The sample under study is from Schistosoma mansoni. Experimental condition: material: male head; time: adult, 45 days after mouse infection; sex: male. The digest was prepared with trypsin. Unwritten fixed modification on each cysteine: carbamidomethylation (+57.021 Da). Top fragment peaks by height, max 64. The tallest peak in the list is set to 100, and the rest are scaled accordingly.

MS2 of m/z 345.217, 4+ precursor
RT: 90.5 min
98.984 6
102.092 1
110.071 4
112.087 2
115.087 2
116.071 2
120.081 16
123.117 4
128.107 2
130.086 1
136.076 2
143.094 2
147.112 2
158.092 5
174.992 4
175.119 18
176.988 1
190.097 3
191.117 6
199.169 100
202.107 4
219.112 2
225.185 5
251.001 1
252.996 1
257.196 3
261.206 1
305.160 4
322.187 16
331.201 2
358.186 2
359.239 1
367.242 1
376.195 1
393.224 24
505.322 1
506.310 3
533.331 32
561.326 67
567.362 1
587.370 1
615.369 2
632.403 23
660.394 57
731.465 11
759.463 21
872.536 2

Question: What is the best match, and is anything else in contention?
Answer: LRGPHVVLLAFR
Estimated confidence: 0.99

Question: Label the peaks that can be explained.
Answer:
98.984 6 unknown
102.092 1 unknown
110.071 4 immonium H
112.087 2 immonium R-NH3
115.087 2 unknown
116.071 2 unknown
120.081 16 immonium F
123.117 4 unknown
128.107 2 unknown
130.086 1 unknown
136.076 2 unknown
143.094 2 unknown
147.112 2 unknown
158.092 5 y1-NH3
174.992 4 unknown
175.119 18 y1
176.988 1 unknown
190.097 3 unknown
191.117 6 int(AF-CO)
199.169 100 unknown
202.107 4 unknown
219.112 2 int(AF)
225.185 5 unknown
251.001 1 unknown
252.996 1 unknown
257.196 3 unknown
261.206 1 unknown
305.160 4 y2-NH3
322.187 16 y2
331.201 2 unknown
358.186 2 unknown
359.239 1 unknown
367.242 1 unknown
376.195 1 y3-NH3
393.224 24 y3
505.322 1 unknown
506.310 3 y4
533.331 32 a5
561.326 67 b5
567.362 1 unknown
587.370 1 unknown
615.369 2 unknown
632.403 23 a6
660.394 57 b6
731.465 11 a7
759.463 21 b7
872.536 2 unknown

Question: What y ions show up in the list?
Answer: y1, y2, y3 and y4.